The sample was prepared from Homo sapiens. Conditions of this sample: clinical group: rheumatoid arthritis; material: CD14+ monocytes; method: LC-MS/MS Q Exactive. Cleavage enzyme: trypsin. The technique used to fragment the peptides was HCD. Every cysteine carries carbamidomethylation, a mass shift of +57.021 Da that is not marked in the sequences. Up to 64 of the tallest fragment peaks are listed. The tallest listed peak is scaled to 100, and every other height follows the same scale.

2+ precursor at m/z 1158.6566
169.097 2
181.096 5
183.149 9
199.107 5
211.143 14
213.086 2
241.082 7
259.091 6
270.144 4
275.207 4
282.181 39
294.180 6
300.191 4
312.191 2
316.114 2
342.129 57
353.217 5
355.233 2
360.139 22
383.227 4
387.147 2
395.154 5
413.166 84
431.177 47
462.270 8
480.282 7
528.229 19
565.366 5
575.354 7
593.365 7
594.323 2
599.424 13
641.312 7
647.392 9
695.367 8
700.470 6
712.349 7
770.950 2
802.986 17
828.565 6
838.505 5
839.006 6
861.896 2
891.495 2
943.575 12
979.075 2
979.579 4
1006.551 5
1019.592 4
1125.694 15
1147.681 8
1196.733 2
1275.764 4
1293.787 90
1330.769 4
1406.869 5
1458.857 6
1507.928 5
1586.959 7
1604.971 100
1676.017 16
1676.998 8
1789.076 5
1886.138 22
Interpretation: (ac)-SETAPLAPTIPAPAEKTPVKKK, probability 0.99
PTMs: acetylation on the N-terminus; Elemental formula: C105H178N26O32; Error: -4.9 ppm; Cleavages seen: 15 of 21; Protein's organism: Homo sapiens; Precursor neutral mass: 2315.299 Da; Order not fixed by the main ion series: S1-E2, P13-E15, P18-K20
Fragment annotation:
169.097 2 int(AP)
181.096 5 int(PT-H2O)
183.149 9 int(PL-CO)
199.107 5 int(PT)
211.143 14 int(PL)
213.086 2 ?
241.082 7 b2-H2O
259.091 6 b2
270.144 4 int(TAP)
275.207 4 y2
282.181 39 int(APL)
294.180 6 int(PTI-H2O)
300.191 4 ?
312.191 2 int(PTI)
316.114 2 ?
342.129 57 b3-H2O
353.217 5 int(APLA)
355.233 2 ?
360.139 22 b3
383.227 4 int(TAPL)
387.147 2 ?
395.154 5 ?
413.166 84 b4-H2O
431.177 47 b4
462.270 8 ?
480.282 7 int(PLAPT)
528.229 19 b5
565.366 5 ?
575.354 7 ?
593.365 7 int(PLAPTI)
594.323 2 int(PAPAEK)
599.424 13 y5
641.312 7 b6
647.392 9 y12^2
695.367 8 ?
700.470 6 y6
712.349 7 b7
770.950 2 ?
802.986 17 y15^2
828.565 6 y7
838.505 5 y16^2
839.006 6 y16^2 isotope
861.896 2 ?
891.495 2 ?
943.575 12 y18^2
979.075 2 ?
979.579 4 ?
1006.551 5 ?
1019.592 4 ?
1125.694 15 y10
1147.681 8 ?
1196.733 2 y11
1275.764 4 y12-H2O
1293.787 90 y12
1330.769 4 ?
1406.869 5 y13
1458.857 6 ?
1507.928 5 y14
1586.959 7 y15-H2O
1604.971 100 y15
1676.017 16 y16
1676.998 8 ?
1789.076 5 y17
1886.138 22 y18